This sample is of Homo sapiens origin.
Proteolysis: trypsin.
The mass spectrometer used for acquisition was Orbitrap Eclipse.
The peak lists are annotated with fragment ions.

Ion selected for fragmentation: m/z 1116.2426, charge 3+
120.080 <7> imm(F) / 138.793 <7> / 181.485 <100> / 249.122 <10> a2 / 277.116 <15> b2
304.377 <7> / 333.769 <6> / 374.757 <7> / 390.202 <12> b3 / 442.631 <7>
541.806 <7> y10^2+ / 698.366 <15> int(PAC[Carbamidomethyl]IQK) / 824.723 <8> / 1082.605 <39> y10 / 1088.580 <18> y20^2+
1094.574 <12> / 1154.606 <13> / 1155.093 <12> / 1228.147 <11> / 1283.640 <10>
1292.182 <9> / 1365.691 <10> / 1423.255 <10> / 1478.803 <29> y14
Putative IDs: {"EFLLDFQFMPAC[Carbamidomethyl]IQKPEGLPPISDVVLDK": "60%"}
Neutral mass: 3345.706 Da